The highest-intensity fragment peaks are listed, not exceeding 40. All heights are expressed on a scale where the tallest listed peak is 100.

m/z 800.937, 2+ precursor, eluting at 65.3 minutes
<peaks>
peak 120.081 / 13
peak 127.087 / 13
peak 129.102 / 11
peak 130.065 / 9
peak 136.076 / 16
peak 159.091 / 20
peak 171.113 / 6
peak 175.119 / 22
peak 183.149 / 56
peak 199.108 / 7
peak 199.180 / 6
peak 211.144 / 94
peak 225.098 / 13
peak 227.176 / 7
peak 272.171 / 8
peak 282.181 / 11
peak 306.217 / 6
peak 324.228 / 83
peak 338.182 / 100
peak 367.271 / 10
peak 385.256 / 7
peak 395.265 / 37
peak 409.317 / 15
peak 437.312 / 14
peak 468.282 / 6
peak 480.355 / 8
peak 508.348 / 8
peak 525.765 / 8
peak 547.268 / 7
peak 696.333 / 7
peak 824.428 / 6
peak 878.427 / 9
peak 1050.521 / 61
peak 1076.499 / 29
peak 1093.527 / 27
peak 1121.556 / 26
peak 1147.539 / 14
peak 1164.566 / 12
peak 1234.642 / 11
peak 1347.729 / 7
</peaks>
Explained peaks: y2+ = 338.182 | b2+ = 211.144 | b3+ = 324.228 | a2+ = 183.149 | int(PLLA) = 395.265 | y9-NH3+ = 1076.499 | y9+ = 1093.527 | y1+ = 175.119 | Imm-Y = 136.076 | a4+ = 409.317 | y10-NH3+ = 1147.539 | b4+ = 437.312 | y10+ = 1164.566 | int(LAP) = 282.181 | b5+ = 508.348 | a5+ = 480.355 | y9++ = 547.268 | y6+ = 696.333 | int(LL) = 227.176 | b3-H2O+ = 306.217 | int(LL-CO) = 199.180
Putative peptide: IPLLAPEK(+43.01)TAADYR 60%

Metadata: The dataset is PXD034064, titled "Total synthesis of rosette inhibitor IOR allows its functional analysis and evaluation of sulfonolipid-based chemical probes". The proteins were cleaved with trypsin.